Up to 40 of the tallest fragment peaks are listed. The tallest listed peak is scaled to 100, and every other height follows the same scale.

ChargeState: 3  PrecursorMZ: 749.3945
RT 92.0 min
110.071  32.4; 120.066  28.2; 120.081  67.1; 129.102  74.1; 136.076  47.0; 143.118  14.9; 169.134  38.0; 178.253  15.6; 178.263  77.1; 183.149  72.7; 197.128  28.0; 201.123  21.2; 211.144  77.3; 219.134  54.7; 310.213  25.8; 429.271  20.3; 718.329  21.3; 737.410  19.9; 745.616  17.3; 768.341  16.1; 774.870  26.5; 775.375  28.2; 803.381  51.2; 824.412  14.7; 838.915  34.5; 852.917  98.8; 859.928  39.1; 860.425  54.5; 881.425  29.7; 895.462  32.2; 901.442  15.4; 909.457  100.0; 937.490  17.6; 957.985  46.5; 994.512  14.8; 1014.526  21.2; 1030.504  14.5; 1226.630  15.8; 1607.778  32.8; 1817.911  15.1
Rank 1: IPPEDSEIITNMAHLGVPIVT (99%)
PTMs: none | Elemental formula: C100H164N24O32S | Theoretical neutral mass: 2245.1664 Da | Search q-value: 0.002 | Organism: Homo sapiens | Order not fixed by the main ion series: I1-P2, P3-E7, T10-H14, L15-G16
Ions assigned: 909.457 [b17++]; 211.144 [b2]; 183.149 [a2]; 219.134 [y2]; 860.425 [b16++ isotope]; 957.985 [b18++]; 859.928 [b16++]; 169.134 [internal-VP-CO]; 110.071 [immonium H]; 881.425 [b8]; 775.375 [b14++ isotope]; 120.066 [y1]; 197.128 [internal-VP]; 774.870 [b14++]; 310.213 [internal-VPI]; 201.123 [y2-H2O]; 1014.526 [b19++]; 429.271 [y4]; 768.341 [b7]; 1817.911 [b17]; 994.512 [b9]

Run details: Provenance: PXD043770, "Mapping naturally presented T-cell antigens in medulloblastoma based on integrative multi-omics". Sample: Homo sapiens. The sample: material: brain tumor tissue; clinical group: medulloblastoma; extract: HLA class II immunoprecipitation (Tü39 and L243). The analysis was done without digesting the sample with a protease. Acquisition details: instrument Orbitrap Fusion Lumos, fragmentation HCD.